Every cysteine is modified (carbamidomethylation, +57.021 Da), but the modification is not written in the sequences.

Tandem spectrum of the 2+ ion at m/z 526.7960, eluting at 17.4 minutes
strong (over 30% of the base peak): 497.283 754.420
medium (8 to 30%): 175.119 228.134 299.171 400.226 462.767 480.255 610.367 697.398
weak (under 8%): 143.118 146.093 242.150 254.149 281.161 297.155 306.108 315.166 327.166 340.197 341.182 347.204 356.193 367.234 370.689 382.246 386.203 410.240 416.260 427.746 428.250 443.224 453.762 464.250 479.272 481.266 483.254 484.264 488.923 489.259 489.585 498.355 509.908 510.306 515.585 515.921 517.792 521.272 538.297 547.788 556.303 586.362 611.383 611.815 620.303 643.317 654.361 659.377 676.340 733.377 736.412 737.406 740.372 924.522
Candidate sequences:
  GAK(ac)GSLPPQR 60%
  (ac)-GAKGSLPPQR 40%
These differ only in where the modification sits.
Taxon: Homo sapiens
Precursor neutral mass: 1051.577 Da
Peak labels, assuming the first:
175.119  y1
400.226  y3
497.283  y4
610.367  y5
697.398  y6
754.420  y7
924.522  y8
462.767  y8(2+)
299.171  b3
356.193  b4
443.224  b5
556.303  b6
479.272  y4-H2O
480.255  y4-NH3
340.197  y6-H2O(2+)
736.412  y7-H2O
453.762  y8-H2O(2+)
281.161  b3-H2O
538.297  b6-H2O
517.792  parent-H2O(2+)
228.134  internal K(ac)G
242.150  internal AK(ac)
297.155  internal K(ac)GS-H2O
315.166  internal K(ac)GS
386.203  internal AK(ac)GS
428.250  internal K(ac)GSL
143.118  immonium K(ac)

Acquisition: The sample analysed here came from Homo sapiens. Cleaved with trypsin. The data were collected using HCD fragmentation.